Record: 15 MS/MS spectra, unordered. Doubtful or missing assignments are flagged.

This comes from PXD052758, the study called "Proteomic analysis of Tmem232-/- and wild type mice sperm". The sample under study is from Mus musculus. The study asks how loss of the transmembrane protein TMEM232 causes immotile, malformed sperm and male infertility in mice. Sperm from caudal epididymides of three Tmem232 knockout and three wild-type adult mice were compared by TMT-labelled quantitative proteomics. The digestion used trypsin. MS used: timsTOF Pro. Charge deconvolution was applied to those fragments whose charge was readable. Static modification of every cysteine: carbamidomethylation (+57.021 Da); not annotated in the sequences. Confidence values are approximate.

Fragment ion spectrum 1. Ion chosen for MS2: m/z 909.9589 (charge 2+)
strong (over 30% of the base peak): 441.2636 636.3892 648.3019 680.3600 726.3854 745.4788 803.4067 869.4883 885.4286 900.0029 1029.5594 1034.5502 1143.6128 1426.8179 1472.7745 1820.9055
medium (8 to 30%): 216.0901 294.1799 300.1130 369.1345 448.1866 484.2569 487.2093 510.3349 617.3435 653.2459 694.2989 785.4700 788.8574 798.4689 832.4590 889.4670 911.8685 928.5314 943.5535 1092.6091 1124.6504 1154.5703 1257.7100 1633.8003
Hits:
#1 TNMTDLNDYLQHILK (70%)
#2 another sequence or form (30%)
Ion assignments: b4 = 448.1866, y4 = 510.3349, y8 = 1029.5594, y9 = 1143.6128, y12 = 1472.7745

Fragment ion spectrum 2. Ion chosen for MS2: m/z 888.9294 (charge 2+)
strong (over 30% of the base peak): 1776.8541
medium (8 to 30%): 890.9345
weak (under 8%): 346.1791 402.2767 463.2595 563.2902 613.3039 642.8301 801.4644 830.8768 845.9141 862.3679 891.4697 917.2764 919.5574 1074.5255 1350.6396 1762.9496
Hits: not identified

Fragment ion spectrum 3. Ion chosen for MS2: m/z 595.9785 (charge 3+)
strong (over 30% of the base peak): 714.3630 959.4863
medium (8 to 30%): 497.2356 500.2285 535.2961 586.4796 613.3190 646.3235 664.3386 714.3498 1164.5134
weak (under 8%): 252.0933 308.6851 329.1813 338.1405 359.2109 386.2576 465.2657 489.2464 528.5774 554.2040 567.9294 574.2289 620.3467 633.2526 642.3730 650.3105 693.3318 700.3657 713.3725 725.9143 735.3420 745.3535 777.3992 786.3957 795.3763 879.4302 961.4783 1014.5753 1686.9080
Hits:
#1 TIRPMDIE(-h2o)AIEASVMK (35%)
#2 another sequence or form (65%)
Ion assignments: y3-H2O = 359.2109, internal RPMD = 500.2285, y5 = 535.2961, y6-H2O = 646.3235, y6 = 664.3386, b6 = 714.3630, y14-H2O^2 = 777.3992, y14^2 = 786.3957, y9 = 959.4863

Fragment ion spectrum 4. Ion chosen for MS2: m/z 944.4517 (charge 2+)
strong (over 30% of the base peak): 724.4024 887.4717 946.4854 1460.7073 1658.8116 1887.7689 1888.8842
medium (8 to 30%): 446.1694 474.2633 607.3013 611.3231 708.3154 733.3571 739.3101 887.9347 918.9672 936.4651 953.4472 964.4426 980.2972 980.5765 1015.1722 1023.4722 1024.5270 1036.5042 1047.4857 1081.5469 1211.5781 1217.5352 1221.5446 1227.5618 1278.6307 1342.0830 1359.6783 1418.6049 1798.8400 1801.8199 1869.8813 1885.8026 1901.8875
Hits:
#1 APMFYEITPIQDQTPH (75%)
#2 another sequence or form (25%)
Ion assignments: b6 = 739.3101, b8 = 953.4472, y9 = 1036.5042, y11 = 1278.6307, y15-H2O = 1798.8400

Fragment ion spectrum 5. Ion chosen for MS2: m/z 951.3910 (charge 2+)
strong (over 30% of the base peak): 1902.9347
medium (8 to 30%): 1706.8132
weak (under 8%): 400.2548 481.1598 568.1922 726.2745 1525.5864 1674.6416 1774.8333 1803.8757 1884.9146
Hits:
#1 LNPYKNDDTDSASTDDM (90%)
Ion assignments: y4 = 481.1598, y5 = 568.1922, y7 = 726.2745, y15 = 1674.6416

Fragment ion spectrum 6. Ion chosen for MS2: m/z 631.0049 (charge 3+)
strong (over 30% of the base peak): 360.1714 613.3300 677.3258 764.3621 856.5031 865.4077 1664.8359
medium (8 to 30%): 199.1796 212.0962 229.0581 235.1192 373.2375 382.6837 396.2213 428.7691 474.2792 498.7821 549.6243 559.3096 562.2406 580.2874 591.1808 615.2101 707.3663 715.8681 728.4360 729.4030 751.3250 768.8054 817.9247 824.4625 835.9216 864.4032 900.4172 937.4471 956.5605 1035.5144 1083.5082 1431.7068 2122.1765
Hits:
#1 LLPHPGLQVATSPNFDGK (90%)
Ion assignments: a2 = 199.1796, internal PH = 235.1192, y7^2 = 382.6837, internal PGLQ = 396.2213, y6 = 677.3258, y14-NH3^2 = 707.3663, y14^2 = 715.8681, b7 = 728.4360, y7 = 764.3621, b16-NH3^2 = 835.9216, b8 = 856.5031, y8 = 865.4077, y10 = 1035.5144, y16 = 1664.8359

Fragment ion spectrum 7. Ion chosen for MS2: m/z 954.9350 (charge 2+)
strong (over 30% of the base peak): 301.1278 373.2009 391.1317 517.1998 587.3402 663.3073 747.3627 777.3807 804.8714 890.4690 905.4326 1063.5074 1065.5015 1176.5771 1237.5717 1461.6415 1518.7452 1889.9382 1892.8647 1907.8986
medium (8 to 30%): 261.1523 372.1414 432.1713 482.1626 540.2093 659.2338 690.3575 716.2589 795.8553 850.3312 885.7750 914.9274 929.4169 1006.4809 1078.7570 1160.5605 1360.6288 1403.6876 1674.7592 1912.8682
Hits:
#1 WNTDN(deam)TLGTEISWENK (90%)
Ion assignments: y2 = 261.1523, b2 = 301.1278, b4 = 517.1998, y5 = 663.3073, b6-NH3 = 716.2589, y14-H2O^2 = 795.8553, y14^2 = 804.8714, y7 = 905.4326, y8 = 1006.4809, y9 = 1063.5074, y10 = 1176.5771

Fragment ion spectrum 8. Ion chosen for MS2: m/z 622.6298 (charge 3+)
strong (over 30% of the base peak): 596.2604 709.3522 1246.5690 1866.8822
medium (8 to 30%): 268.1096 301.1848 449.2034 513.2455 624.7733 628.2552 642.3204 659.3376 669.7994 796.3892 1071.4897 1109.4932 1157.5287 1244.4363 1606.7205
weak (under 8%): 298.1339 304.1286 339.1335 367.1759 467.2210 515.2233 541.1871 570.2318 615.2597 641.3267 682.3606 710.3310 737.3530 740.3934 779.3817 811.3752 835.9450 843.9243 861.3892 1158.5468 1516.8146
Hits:
#1 HEVTEISNT(-h2o)DVETQPGK (15%)
#2 HEVTEISNTD(-h2o)VETQPGK (15%)
#3 HEVTEIS(-h2o)NTDVETQPGK (5%)
#4 another sequence or form (65%)
Localization is not certain.
Ion assignments for the first candidate: y3 = 301.1848, b4-H2O = 449.2034, b4 = 467.2210, b5 = 596.2604, y6-H2O = 641.3267, y6-NH3 = 642.3204, y6 = 659.3376, b6 = 709.3522, b13-H2O^2 = 710.3310, y7-H2O = 740.3934, b7 = 796.3892, y11 = 1157.5287

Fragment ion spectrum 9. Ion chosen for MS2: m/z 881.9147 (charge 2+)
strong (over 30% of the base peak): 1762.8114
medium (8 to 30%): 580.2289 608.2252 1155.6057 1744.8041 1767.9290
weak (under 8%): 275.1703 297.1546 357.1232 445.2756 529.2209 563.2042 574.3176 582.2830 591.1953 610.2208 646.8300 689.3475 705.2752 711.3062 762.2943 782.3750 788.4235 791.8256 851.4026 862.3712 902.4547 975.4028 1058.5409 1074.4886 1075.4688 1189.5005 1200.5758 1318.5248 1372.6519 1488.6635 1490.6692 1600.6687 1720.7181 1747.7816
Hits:
#1 MAQNYPGVNVDELGQK (90%)
Ion assignments: y2 = 275.1703, y4 = 445.2756, y5 = 574.3176, y6 = 689.3475, y7 = 788.4235, y8 = 902.4547, y10 = 1058.5409, b10 = 1074.4886, y11 = 1155.6057, b14 = 1488.6635

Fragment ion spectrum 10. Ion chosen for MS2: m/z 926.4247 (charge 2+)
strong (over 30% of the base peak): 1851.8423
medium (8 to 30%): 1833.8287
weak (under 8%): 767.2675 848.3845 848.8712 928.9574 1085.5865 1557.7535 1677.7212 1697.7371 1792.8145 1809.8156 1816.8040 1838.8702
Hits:
#1 LEEEEDRGQQLQAER + a sodium ion in place of a proton (+21.982 Da) (site open) (40%)
#2 another sequence or form (60%)
Ion assignments: b6 = 767.2675, y9 = 1085.5865, b14 = 1677.7212, precursor = 1851.8423

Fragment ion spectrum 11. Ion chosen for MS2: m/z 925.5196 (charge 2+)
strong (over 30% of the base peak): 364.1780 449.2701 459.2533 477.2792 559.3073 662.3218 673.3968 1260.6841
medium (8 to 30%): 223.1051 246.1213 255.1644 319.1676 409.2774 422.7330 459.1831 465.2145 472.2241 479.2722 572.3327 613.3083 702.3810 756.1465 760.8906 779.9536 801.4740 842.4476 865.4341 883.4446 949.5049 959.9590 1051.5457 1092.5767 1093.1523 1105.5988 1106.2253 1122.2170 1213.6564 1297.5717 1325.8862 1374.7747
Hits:
#1 SYLLIPAASYVLPEVSK (50%)
#2 another sequence or form (50%)
Ion assignments: a2 = 223.1051, b4-H2O = 459.2533, b4 = 477.2792, y5 = 559.3073, y10 = 1092.5767, y12 = 1260.6841

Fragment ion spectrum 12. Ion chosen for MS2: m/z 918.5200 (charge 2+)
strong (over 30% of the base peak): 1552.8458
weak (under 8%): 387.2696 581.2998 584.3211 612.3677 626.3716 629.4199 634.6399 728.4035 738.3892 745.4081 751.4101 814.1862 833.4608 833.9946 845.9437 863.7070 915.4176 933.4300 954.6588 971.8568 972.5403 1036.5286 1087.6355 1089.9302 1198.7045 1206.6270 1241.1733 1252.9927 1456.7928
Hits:
#1 GLLPPCIISQELQVLR (90%)
Ion assignments: y3 = 387.2696, y12^2 = 728.4035, b7 = 751.4101, y14^2 = 833.4608, y8 = 972.5403, y10 = 1198.7045, y13 = 1552.8458

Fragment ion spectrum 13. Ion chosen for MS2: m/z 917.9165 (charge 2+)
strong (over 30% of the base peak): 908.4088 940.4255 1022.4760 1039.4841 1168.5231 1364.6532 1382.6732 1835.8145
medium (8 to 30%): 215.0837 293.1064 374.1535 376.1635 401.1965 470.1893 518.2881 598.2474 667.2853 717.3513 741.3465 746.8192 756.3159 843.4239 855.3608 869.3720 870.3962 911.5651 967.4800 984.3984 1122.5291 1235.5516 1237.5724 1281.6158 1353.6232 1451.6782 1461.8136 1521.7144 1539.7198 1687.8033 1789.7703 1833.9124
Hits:
#1 IASEMAHEAVELTSSEM (90%)
Ion assignments: b4 = 401.1965, y6 = 667.2853, b8 = 869.3720, b9 = 940.4255, b10 = 1039.4841, b11 = 1168.5231, b12 = 1281.6158, b13-H2O = 1364.6532, b13 = 1382.6732, b14-H2O = 1451.6782

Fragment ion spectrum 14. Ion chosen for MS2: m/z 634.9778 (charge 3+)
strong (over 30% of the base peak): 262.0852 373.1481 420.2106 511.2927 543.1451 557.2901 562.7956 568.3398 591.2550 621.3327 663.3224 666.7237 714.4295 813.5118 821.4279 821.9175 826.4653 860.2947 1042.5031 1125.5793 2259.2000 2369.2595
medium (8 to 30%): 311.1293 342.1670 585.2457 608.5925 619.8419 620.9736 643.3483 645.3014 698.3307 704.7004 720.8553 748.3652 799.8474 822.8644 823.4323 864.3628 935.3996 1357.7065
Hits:
#1 TCPSTGLEEDVLFHIGK (60%)
#2 another sequence or form (40%)
Ion assignments: b2 = 262.0852, y6 = 714.4295, y7 = 813.5118, y15^2 = 821.4279

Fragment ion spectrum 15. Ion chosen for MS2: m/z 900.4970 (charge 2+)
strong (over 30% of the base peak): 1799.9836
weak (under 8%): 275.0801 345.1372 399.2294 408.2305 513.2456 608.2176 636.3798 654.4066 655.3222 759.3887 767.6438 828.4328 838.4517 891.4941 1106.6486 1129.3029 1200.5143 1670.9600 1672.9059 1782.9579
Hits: unassigned